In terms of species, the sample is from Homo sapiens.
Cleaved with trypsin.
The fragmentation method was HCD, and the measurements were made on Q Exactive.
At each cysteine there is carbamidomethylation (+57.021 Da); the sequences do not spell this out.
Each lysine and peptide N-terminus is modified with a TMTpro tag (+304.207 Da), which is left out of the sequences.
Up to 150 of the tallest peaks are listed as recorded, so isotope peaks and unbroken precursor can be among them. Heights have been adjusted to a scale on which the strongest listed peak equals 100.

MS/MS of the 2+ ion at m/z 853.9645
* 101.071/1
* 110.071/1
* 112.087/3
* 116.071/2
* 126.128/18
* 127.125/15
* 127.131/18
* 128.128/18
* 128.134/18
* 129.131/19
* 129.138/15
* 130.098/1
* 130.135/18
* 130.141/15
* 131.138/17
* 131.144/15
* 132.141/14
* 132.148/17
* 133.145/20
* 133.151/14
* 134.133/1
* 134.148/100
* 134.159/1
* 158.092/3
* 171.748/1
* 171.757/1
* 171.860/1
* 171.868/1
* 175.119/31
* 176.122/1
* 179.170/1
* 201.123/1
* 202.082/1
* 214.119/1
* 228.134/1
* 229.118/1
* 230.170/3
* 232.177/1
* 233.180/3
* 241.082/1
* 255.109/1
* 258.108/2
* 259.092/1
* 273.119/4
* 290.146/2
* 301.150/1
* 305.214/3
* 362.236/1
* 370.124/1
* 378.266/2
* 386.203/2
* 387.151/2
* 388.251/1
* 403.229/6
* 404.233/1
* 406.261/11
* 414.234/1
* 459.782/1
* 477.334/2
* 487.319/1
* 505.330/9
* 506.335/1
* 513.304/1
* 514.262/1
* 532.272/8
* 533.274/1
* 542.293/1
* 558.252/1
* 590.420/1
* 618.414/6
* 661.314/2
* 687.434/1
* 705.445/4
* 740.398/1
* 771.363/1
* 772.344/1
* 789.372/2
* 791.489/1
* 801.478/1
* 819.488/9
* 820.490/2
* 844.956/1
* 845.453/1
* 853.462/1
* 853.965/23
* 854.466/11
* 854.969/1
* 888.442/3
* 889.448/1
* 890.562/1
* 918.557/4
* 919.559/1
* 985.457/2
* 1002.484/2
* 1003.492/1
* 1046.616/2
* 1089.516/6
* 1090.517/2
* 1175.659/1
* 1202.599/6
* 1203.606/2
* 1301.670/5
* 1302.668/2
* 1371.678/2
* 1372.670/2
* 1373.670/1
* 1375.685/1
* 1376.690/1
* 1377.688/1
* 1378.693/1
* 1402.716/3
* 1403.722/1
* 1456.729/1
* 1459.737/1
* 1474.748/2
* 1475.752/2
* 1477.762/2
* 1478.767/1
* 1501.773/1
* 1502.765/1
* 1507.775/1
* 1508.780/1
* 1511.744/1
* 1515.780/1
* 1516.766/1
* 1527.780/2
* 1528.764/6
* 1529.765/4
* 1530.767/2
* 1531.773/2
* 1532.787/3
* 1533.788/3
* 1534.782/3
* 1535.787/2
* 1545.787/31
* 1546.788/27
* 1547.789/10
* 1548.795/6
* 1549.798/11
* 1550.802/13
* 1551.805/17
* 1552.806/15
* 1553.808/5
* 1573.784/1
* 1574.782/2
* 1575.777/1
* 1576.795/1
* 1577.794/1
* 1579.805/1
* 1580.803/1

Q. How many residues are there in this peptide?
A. The peptide is 12 residues long.

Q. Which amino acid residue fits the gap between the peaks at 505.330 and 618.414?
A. The residue mass of leucine or isoleucine (L/I) is 113.084, which matches the gap of 113.084.

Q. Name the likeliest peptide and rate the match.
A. TVLSNVQEELDR
Confidence: very high
Could also be: n/a

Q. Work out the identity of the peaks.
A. 175.119 (y_1) | 290.146 (y_2) | 403.229 (y_3) | 532.272 (y_4) | 661.314 (y_5) | 789.372 (y_6) | 888.442 (y_7) | 1002.484 (y_8) | 1089.516 (y_9) | 1202.599 (y_10) | 1301.670 (y_11) | 406.261 (b_1) | 505.330 (b_2) | 618.414 (b_3) | 705.445 (b_4) | 819.488 (b_5) | 918.557 (b_6) | 1046.616 (b_7) | 1175.659 (b_8) | 158.092 (y_1-NH3) | 273.119 (y_2-NH3) | 386.203 (y_3-NH3) | 514.262 (y_4-H2O) | 771.363 (y_6-H2O) | 772.344 (y_6-NH3) | 985.457 (y_8-NH3) | 487.319 (b_2-H2O) | 687.434 (b_4-H2O) | 801.478 (b_5-H2O) | 1515.780 (b_11-NH3) | 378.266 (a_1) | 477.334 (a_2) | 590.420 (a_3) | 791.489 (a_5) | 890.562 (a_6) | 844.956 (prec-H2O++) | 845.453 (prec-NH3++) | 853.965 (prec++) | 201.123 (internal-LS) | 202.082 (internal-SN) | 214.119 (internal-NV) | 228.134 (internal-VQ) | 229.118 (internal-LD) | 241.082 (internal-EE-H2O) | 258.108 (internal-QE) | 259.092 (internal-EE) | 301.150 (internal-SNV) | 387.151 (internal-QEE) | 414.234 (internal-VLSN) | 101.071 (Q immonium) | 112.087 (R-NH3 immonium) | 305.214 (intact tag) | 126.128 (tag reporter) | 127.125 (tag reporter) | 127.131 (tag reporter) | 128.128 (tag reporter) | 128.134 (tag reporter) | 129.131 (tag reporter) | 129.138 (tag reporter) | 130.135 (tag reporter) | 130.141 (tag reporter) | 131.138 (tag reporter) | 131.144 (tag reporter) | 132.141 (tag reporter) | 132.148 (tag reporter) | 133.145 (tag reporter) | 133.151 (tag reporter) | 134.148 (tag reporter) | 134.159 (tag reporter) | 176.122 (y_1 13C) | 404.233 (y_3 13C) | 506.335 (b_2 13C) | 533.274 (y_4 13C) | 820.490 (b_5 13C) | 854.466 (prec++ 13C) | 854.969 (prec++ 13C2) | 889.448 (y_7 13C) | 919.559 (b_6 13C) | 1003.492 (y_8 13C) | 1090.517 (y_9 13C) | 1203.606 (y_10 13C) | 1302.668 (y_11 13C)

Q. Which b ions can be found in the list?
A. b1, b2, b3, b4, b5, b6, b7 and b8.

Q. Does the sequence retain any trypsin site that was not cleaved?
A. Zero missed sites.

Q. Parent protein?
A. Cytoplasmic dynein 1 light intermediate chain 2 (DYNC1LI2, O43237), residues 463 to 474.

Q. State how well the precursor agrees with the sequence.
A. The deviation from the calculated m/z of 853.9658 is -1.6 ppm.